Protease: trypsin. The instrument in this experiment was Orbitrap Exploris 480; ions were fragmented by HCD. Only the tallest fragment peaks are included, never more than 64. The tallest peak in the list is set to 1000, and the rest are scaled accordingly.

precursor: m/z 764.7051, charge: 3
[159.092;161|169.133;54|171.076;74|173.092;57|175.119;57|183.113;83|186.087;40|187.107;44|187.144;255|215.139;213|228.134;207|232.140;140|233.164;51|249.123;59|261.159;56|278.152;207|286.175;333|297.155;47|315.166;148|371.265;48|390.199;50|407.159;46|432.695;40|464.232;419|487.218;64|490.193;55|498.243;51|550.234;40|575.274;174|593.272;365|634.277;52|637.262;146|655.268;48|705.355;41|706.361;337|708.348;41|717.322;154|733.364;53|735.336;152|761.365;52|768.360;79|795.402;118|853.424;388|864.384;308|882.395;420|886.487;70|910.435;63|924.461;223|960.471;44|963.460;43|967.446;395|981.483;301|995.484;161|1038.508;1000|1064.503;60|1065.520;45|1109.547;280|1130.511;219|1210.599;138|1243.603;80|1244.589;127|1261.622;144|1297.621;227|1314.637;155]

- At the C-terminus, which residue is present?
  K, lysine.

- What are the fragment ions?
  278.152 -> y2, 464.232 -> y3, 593.272 -> y4, 706.361 -> y5, 853.424 -> y6, 924.461 -> y7, 981.483 -> y8, 1038.508 -> y9, 1109.547 -> y10, 1210.599 -> y11, 1297.621 -> y12, 228.134 -> b3, 315.166 -> b4, 487.218 -> b6, 634.277 -> b7, 735.336 -> b8, 882.395 -> b9, 995.484 -> b10, 575.274 -> y4-H2O, 963.460 -> y8-H2O, 297.155 -> b4-H2O, 717.322 -> b8-H2O, 864.384 -> b9-H2O, 1064.503 -> b11-H2O, 173.092 -> int(TA), 186.087 -> int(AGG), 187.107 -> int(VS), 233.164 -> int(FI-CO), 249.123 -> int(FT), 261.159 -> int(FI), 390.199 -> int(FLE), 407.159 -> int(SGDF), 159.092 -> Imm-W

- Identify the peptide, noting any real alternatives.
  {"AGVSGDFTFISTAGGAFLEWMK": "very strong"}

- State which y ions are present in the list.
  y2, y3, y4, y5, y6, y7, y8, y9, y10, y11 and y12.

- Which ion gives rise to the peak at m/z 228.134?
  The identity of the m/z 228.134 peak is b3: the first 3 residues (AGV), charge 1+.

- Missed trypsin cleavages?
  Missed sites: 0.

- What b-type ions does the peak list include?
  b3, b4, b6, b7, b8, b9 and b10.